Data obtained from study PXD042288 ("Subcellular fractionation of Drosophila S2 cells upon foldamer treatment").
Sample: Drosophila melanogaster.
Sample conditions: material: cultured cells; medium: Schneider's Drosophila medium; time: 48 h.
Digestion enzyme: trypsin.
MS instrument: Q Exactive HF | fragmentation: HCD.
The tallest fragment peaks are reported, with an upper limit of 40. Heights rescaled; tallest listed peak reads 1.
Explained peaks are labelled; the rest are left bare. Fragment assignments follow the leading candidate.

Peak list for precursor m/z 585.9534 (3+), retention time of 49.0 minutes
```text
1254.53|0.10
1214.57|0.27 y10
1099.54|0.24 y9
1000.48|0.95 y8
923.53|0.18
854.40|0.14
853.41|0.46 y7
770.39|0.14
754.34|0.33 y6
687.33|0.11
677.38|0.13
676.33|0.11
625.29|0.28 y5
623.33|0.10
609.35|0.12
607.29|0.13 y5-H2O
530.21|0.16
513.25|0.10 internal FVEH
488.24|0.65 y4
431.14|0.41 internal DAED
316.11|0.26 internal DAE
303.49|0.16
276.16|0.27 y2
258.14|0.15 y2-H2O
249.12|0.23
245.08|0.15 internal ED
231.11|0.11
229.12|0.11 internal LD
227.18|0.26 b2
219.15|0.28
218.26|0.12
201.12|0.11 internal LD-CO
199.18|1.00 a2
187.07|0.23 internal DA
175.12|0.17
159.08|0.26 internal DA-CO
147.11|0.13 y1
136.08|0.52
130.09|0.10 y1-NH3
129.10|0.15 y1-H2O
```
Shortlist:
1. LLDAEDVFVEHPDEK (0.99)
Formula: C78H118N18O28; Theoretical neutral mass: 1754.8363 Da; Error: +1.2 ppm; Share of listed intensity explained: 71%; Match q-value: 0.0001; Organism: Drosophila melanogaster; Precursor neutral mass: 1754.838 Da